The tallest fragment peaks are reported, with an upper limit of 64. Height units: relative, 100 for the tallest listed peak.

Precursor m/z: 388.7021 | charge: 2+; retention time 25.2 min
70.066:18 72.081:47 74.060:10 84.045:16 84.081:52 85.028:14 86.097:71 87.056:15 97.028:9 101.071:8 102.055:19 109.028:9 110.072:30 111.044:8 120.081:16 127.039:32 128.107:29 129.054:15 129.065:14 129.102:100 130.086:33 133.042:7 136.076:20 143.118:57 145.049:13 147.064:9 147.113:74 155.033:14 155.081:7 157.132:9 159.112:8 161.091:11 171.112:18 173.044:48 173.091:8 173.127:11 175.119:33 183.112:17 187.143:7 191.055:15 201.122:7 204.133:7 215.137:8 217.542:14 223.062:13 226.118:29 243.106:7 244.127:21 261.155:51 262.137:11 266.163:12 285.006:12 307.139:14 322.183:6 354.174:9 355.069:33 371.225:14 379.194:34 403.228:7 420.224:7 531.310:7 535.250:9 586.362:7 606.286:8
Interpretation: AVADIC(+57.02)K
Confidence: 98%
Modifications: carbamidomethylation on C6
Theoretical neutral mass: 775.3898 Da
Share of listed intensity explained: 38%
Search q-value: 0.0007
Precursor neutral mass: 775.390 Da
Peaks accounted for: 72.081 is immonium V, 84.081 is immonium K-NH3, 86.097 is immonium L/I, 129.102 is y1-H2O, 130.086 is y1-NH3, 133.042 is immonium C(cam), 143.118 is a2, 147.113 is y1, 171.112 is b2, 307.139 is y2, 420.224 is y3, 535.250 is y4, 606.286 is y5

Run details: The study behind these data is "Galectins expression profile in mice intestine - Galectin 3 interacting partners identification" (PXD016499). Sample organism: Mus musculus. Sample conditions: strain: C57BL/6; material: jejunum enterocytes. The enzyme used for digestion was trypsin. Peptides were fragmented with HCD.